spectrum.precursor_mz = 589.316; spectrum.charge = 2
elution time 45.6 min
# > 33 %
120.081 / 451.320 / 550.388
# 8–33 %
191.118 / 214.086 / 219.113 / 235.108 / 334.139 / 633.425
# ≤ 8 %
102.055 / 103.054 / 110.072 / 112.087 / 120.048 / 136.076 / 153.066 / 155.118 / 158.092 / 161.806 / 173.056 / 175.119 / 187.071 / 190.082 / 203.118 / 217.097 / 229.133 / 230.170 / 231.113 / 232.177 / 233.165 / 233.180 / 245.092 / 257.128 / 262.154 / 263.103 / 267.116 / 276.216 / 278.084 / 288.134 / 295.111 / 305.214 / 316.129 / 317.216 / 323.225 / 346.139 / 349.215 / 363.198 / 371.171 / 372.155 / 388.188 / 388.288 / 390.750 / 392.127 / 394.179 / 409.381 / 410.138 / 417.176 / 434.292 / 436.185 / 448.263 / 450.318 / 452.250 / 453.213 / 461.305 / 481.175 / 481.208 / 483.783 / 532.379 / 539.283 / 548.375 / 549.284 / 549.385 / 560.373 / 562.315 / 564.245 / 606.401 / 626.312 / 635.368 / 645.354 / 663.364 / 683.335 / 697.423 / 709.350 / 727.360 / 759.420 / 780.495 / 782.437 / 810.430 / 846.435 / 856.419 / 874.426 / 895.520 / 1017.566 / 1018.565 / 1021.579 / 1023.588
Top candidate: FADFM[Oxidation]VK[TMTpro] - 0.98
Modifications: oxidation on M5 and a TMTpro tag on K7
Chemical formula: C49[13C]7H85N9[15N]2O14S
Explained intensity: 66%
Bond coverage: 5 of 6
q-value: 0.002
Protein match: Glycine--tRNA ligase (GARS1, P41250)
Taxon: Homo sapiens
Fragment annotation: 451.32 is y1, 550.39 is y2, 697.42 is y3, 219.11 is b2, 334.14 is b3, 481.21 is b4, 434.29 is y1-NH3, 532.38 is y2-H2O, 633.43 is y3-CH4SO, 780.50 is y4-CH4SO, 895.52 is y5-CH4SO, 316.13 is b3-H2O, 564.25 is b5-CH4SO, 191.12 is a2, 453.21 is a4, 187.07 is int. AD, 235.11 is int. DF-CO, 263.10 is int. DF, 267.12 is int. FM[Oxidation]-CO, 295.11 is int. FM[Oxidation], 394.18 is int. FM[Oxidation]V, 410.14 is int. DFM[Oxidation], 481.18 is int. ADFM[Oxidation], 120.08 is immonium F, 305.21 is tag ion

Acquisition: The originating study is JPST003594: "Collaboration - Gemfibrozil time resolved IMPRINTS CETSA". The sample was taken from Homo sapiens. The peptides come from proteins digested with trypsin. Fragmentation was carried out by HCD, with Q Exactive as the instrument.